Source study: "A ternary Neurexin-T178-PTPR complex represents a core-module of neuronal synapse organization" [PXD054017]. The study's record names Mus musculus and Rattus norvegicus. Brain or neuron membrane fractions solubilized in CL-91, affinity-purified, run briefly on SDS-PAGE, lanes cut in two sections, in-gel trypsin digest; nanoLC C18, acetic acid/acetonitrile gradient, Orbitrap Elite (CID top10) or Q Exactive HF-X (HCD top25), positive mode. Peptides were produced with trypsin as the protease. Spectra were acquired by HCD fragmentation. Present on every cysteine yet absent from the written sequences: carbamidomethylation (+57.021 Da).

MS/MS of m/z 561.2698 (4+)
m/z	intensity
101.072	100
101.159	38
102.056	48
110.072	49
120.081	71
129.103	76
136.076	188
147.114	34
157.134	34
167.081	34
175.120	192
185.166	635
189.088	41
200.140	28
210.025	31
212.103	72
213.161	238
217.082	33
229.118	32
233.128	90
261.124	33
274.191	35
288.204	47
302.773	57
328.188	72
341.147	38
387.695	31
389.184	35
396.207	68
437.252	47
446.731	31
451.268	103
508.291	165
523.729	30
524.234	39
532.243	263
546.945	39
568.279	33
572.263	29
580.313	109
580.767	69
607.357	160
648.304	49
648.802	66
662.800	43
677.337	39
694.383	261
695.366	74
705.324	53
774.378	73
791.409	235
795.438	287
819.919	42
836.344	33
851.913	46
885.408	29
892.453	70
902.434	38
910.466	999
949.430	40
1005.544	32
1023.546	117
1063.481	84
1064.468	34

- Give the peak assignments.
  532.24 → b9++
791.41 → y6
175.12 → y1
136.08 → immonium Y
580.31 → y4
451.27 → y3
101.07 → immonium Q
1063.48 → b9
774.38 → y6-NH3
580.77 → b10++
396.21 → y6++
110.07 → immonium H
102.06 → immonium E
288.20 → y2
949.43 → b8
677.34 → y5-NH3
524.23 → b9-NH3++ M+1
341.15 → b6-H2O++
902.43 → y7-NH3
389.18 → int(PYQ)
836.34 → b7
387.70 → y6-NH3++
523.73 → b9-NH3++
572.26 → b10-NH3++

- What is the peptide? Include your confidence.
  NSCSLHHINPYQPNEYLR, probability 0.99
Likely interfering peptide: VLDTSVAYVR [z=2] - b2 213.16, y2 274.19, b3 328.19, y3 437.25, y4 508.29, y5 607.36, y7 795.44, y8 910.47, y9 1023.55